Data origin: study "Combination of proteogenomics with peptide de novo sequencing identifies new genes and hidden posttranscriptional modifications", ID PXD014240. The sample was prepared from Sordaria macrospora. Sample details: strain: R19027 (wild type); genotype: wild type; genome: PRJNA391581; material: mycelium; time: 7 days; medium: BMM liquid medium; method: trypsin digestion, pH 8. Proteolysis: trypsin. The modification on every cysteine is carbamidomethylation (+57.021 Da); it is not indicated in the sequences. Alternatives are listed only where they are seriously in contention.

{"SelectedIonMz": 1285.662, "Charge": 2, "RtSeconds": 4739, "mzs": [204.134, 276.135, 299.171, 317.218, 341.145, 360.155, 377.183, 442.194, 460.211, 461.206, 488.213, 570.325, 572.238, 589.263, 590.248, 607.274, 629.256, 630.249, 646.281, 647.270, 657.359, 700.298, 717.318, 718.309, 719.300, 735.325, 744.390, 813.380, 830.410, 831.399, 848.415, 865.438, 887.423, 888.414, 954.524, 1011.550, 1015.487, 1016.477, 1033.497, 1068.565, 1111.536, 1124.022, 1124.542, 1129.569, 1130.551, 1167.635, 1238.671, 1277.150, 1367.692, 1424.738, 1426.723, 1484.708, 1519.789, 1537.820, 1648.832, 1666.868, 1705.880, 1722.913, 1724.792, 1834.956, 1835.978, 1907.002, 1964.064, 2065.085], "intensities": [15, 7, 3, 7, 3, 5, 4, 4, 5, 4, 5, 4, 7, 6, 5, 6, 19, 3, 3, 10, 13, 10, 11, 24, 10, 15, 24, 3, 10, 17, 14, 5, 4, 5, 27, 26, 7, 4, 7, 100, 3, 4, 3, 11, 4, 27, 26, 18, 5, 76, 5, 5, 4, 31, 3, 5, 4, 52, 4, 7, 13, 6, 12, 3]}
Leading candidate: QFTETGAIGQIGEAVGGPLSSD(-18.01)GVIGK
ID confidence: 0.85
Runners-up: something else, 0.15
Modified residues: dehydration on D22
Elemental formula: C112H180N30O39
Theoretical neutral mass: 2569.3024 Da
Matched intensity: 85%
Backbone bonds with an ion: 19 of 26
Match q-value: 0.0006
Source protein: Uncharacterized protein (SMACR_04724, A0A8S8ZL00)
Position in protein: 52-78
Residues the ladder does not order: Q1-F2, G9-Q10, G12-E13, P18-L19, D22-V24, G26-K27
Matched peaks:
204.134 → y2
317.218 → y3
570.325 → y6
657.359 → y7
744.390 → y8
954.524 → y10
1011.550 → y11
1068.565 → y12
1167.635 → y13
1238.671 → y14
1424.738 → y16
1537.820 → y17
1722.913 → y19
1835.978 → y20
1907.002 → y21
1964.064 → y22
2065.085 → y23
276.135 → b2
377.183 → b3
607.274 → b5
735.325 → b7
848.415 → b8
1033.497 → b10
1519.789 → y17-H2O
1648.832 → y18-NH3
1705.880 → y19-NH3
360.155 → b3-NH3
488.213 → b4-H2O
589.263 → b5-H2O
590.248 → b5-NH3
646.281 → b6-H2O
647.270 → b6-NH3
717.318 → b7-H2O
718.309 → b7-NH3
830.410 → b8-H2O
831.399 → b8-NH3
887.423 → b9-H2O
888.414 → b9-NH3
1015.487 → b10-H2O
1016.477 → b10-NH3
1129.569 → b11-NH3
1277.150 → parent-NH3++
299.171 → int IGQ
341.145 → int SD(-18.01)GV